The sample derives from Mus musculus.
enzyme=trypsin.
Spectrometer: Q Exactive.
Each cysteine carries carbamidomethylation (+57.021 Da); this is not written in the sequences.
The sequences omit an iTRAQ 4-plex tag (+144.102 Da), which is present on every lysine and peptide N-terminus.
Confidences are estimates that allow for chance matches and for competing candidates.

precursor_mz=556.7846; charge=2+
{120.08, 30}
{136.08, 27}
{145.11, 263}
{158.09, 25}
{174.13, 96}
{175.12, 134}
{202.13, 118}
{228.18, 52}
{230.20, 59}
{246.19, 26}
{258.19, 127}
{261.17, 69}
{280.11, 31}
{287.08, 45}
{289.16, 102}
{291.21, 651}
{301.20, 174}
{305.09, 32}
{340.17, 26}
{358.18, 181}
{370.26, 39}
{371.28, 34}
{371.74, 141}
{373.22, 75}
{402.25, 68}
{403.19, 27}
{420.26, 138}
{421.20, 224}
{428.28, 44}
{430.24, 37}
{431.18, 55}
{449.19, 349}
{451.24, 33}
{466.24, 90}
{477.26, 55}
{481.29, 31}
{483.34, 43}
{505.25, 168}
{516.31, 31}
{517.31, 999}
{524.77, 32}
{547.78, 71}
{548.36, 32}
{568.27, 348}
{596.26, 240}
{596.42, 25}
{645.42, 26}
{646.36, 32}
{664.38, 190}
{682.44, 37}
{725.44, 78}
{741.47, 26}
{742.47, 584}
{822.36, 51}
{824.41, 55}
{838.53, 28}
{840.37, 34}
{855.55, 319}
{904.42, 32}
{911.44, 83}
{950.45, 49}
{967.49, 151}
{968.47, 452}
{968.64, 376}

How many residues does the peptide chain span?
It contains 7 residues.

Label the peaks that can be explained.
{"120.08": "imm(F)", "145.11": "whole tag", "174.13": "a1+", "202.13": "b1+", "261.17": "a2+", "289.16": "b2+", "291.21": "y1+", "402.25": "y2-H2O+", "420.26": "y2+", "421.20": "a3+", "431.18": "b3-H2O+", "449.19": "b3+", "517.31": "y3+", "547.78": "parent-H2O++", "568.27": "a4+", "596.26": "b4+", "646.36": "y4-H2O+", "664.38": "y4+", "822.36": "b6+", "824.41": "y5+", "911.44": "y6+"}

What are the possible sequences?
GSCFPEK - 0.99